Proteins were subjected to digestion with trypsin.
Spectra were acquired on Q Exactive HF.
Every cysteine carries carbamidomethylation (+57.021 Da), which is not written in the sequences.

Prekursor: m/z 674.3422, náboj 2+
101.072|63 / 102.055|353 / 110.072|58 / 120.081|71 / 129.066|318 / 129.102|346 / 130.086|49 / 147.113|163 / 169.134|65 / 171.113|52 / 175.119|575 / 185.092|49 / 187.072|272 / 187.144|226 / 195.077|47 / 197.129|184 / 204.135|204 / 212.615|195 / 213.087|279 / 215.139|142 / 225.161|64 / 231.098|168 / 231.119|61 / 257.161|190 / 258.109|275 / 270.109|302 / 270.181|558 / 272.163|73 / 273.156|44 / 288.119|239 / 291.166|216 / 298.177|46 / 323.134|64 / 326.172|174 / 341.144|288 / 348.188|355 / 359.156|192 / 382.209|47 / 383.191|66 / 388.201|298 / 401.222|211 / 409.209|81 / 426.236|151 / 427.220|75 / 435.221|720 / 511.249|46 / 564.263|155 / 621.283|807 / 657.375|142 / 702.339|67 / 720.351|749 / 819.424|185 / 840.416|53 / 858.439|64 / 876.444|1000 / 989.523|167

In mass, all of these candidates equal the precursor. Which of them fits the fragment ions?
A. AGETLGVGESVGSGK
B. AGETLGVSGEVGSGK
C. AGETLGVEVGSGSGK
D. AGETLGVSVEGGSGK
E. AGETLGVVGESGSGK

E, peptide AGETLGVVGESGSGK.

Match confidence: confident
Peaks accounted for:
| m/z | ion |
|---|---|
| 101.072 | a2+ |
| 102.055 | imm E |
| 129.066 | b2+ |
| 129.102 | y1-H2O+ |
| 130.086 | y1-NH3+ |
| 147.113 | y1+ |
| 171.113 | internal LG |
| 187.072 | internal GE |
| 187.144 | internal TL-CO |
| 197.129 | internal TL-H2O |
| 204.135 | y2+ |
| 213.087 | internal ET-H2O |
| 215.139 | internal TL |
| 231.098 | internal ET |
| 258.109 | b3+ |
| 270.109 | internal GET-H2O |
| 270.181 | internal LGV |
| 272.163 | internal TLG |
| 273.156 | y3-H2O+ |
| 288.119 | internal GET |
| 291.166 | y3+ |
| 341.144 | b4-H2O+ |
| 348.188 | y4+ |
| 359.156 | b4+ |
| 435.221 | y5+ |
| 511.249 | b6-H2O+ |
| 564.263 | y6+ |
| 621.283 | y7+ |
| 702.339 | y8-H2O+ |
| 720.351 | y8+ |
| 819.424 | y9+ |
| 858.439 | y10-H2O+ |
| 876.444 | y10+ |
| 989.523 | y11+ |